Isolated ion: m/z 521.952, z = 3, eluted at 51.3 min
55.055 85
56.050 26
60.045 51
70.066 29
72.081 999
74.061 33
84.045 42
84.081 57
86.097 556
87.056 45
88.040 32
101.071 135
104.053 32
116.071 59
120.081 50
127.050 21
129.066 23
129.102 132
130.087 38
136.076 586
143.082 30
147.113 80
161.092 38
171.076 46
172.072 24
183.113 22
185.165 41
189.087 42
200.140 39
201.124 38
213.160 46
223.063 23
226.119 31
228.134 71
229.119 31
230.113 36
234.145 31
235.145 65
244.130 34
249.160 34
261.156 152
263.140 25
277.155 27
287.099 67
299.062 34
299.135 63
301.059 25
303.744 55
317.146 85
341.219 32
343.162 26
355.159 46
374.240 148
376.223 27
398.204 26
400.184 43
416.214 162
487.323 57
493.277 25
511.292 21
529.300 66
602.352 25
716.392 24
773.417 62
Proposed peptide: STQVLYVGNDILNK (confidence 99%)
Calculated mass: 1562.8304 Da
Share of listed intensity explained: 87%
Backbone bonds with an ion: 11 of 13
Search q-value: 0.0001
From protein: ABC transporter substrate-binding protein (mtsA2, A0A3F3H2L0)
Species: Fructobacillus tropaeoli
Neutral mass: 1562.834 Da
Residues the ladder does not order: S1-T2, Y6-V7
Peaks accounted for: [(72.08, "V immonium"), (136.08, "Y immonium"), (86.10, "L/I immonium"), (416.21, "b4"), (261.16, "y2"), (374.24, "y3"), (101.07, "Q immonium"), (129.10, "y1-18"), (317.15, "b3"), (147.11, "y1"), (228.13, "int(QV)"), (287.10, "int(GND)"), (529.30, "b5"), (235.15, "int(YV-28)"), (299.14, "b3-18"), (773.42, "y7"), (84.08, "K-17 immonium"), (487.32, "y4"), (60.05, "a1"), (213.16, "int(VL)"), (171.08, "b2-18"), (87.06, "N immonium"), (400.18, "int(GNDI)"), (84.05, "Q-17 immonium"), (189.09, "b2"), (185.17, "int(VL-28)"), (200.14, "int(QV-28)"), (161.09, "a2"), (201.12, "int(DI-28)"), (130.09, "y1-17"), (230.11, "int(TQ)"), (244.13, "y2-17"), (249.16, "int(LY-28)"), (74.06, "y1^2"), (88.04, "D immonium"), (341.22, "int(QVL)"), (229.12, "int(DI)"), (376.22, "int(VLY)"), (277.16, "int(LY)"), (398.20, "b4-18"), (343.16, "int(NDI)"), (263.14, "int(YV)"), (602.35, "y5"), (716.39, "y6"), (172.07, "int(GN)"), (511.29, "b5-18")]

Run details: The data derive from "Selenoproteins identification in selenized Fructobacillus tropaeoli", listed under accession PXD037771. The sample derives from Fructobacillus tropaeoli. Conditions of this sample: strain: CRL 2034; material: cell-free extract; medium: MRSf; time: 24 h growth; extract: size-exclusion chromatography selenium peak fraction, trypsin digest. Peptides were produced with trypsin as the protease. Instrument = Q Exactive HF; fragmentation = HCD.